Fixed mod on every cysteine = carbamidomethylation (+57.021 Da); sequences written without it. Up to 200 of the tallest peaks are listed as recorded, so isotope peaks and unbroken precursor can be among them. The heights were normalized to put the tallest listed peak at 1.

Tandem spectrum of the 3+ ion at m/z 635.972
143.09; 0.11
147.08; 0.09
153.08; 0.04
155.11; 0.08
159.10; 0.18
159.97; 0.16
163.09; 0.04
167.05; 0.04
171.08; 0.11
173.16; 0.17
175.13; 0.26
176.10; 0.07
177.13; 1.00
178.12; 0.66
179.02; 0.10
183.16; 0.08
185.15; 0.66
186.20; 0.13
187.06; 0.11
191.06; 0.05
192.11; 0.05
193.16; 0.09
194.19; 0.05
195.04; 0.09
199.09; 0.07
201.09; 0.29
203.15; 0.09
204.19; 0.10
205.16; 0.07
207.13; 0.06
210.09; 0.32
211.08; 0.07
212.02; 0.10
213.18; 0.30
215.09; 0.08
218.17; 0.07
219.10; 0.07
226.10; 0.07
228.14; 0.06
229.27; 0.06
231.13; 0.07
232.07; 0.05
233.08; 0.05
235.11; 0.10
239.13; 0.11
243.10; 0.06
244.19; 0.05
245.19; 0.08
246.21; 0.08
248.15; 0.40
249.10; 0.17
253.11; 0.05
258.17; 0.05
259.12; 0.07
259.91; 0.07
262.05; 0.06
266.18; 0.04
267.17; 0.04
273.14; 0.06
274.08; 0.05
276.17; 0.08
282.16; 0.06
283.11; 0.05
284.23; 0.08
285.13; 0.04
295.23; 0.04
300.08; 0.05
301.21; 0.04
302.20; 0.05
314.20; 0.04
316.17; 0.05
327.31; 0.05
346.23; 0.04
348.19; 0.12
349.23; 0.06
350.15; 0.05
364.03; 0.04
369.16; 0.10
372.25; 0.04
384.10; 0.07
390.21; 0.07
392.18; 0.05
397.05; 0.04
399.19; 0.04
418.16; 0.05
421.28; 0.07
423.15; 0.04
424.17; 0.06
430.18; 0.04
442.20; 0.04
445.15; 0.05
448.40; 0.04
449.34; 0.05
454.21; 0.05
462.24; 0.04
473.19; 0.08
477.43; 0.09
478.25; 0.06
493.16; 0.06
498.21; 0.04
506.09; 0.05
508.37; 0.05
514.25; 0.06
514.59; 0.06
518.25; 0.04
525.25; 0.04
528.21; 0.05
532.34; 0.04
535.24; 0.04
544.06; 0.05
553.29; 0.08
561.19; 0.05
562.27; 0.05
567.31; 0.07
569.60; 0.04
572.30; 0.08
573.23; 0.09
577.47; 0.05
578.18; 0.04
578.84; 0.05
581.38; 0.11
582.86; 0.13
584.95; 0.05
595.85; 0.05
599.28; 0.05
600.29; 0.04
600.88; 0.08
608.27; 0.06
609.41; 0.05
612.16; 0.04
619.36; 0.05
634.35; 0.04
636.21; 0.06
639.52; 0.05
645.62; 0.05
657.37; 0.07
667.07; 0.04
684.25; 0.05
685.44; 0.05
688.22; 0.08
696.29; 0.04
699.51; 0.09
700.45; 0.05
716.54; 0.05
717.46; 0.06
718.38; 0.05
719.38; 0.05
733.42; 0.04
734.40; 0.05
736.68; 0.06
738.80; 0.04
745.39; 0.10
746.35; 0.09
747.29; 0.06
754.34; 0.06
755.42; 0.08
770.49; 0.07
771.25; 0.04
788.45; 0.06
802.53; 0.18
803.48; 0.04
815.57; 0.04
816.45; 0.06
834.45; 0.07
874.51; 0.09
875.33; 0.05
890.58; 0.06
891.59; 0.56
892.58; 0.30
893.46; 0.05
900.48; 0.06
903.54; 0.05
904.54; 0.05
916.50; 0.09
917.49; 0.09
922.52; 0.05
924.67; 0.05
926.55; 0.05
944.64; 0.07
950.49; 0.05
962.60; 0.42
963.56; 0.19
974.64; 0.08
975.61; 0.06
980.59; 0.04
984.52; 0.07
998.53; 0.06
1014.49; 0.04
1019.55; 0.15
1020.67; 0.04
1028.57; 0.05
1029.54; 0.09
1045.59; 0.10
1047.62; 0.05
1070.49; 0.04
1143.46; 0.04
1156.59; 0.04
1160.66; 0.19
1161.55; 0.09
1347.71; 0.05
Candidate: IVAEFSVDENGHMSATAK
Chance of being right: 99%
Not ruled out: none
PTMs: none; Formula: C81H128N22O29S; Calculated monoisotopic mass: 1904.8938 Da; Observed mass: 1904.894 Da; Peptide ends: one end was not made by the enzyme
Peak assignments:
mz,ion
185.15,a(2)
213.18,b(2)
1160.66,y(11)
802.53,y(8)
1045.59,y(10)
745.39,y(7)
916.50,y(9)
477.43,y(5)
147.08,y(1)
284.23,b(3)
218.17,y(2)
803.48,y(8) isotope

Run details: Peptides were generated by digestion with trypsin. Ion dissociation was performed by HCD. MS2 resolution: low (0.5 m/z tolerance).